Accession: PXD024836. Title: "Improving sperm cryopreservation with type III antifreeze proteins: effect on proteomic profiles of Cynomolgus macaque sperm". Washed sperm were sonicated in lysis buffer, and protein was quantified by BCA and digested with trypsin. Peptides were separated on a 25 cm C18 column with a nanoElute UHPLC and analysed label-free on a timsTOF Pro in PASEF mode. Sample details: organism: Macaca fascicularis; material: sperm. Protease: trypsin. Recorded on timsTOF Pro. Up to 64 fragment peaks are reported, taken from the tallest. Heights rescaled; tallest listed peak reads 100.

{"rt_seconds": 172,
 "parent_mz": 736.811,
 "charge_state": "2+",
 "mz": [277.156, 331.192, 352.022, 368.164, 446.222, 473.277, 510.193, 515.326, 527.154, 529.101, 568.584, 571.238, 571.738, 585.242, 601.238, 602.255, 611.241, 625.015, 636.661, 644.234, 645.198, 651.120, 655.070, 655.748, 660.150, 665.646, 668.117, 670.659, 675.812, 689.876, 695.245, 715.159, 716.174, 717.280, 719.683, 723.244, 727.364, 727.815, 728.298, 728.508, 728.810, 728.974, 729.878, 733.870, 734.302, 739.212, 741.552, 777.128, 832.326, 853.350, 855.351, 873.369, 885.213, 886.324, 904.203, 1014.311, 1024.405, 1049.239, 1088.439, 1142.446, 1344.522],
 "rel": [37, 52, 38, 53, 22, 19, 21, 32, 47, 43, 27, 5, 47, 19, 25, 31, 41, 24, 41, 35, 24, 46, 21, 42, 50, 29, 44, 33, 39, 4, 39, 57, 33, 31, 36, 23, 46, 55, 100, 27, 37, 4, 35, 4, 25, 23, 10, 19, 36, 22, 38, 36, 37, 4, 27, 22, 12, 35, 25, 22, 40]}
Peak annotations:
| m/z | ion |
|---|---|
| 728.298 | parent-NH3++ |
| 727.815 | parent-H2O++ |
| 368.164 | b3-H2O |
| 331.192 | y3 |
| 611.241 | b10-H2O++ |
| 1344.522 | y11 |
| 717.280 | y6-NH3 |
| 602.255 | b5 |
| 734.302 | y6 |
| 1142.446 | b9 |
| 853.350 | b7 |
| 585.242 | b5-NH3 |
ID: KPC[+57.0215]TDHNC[+57.0215]EPSK (weak)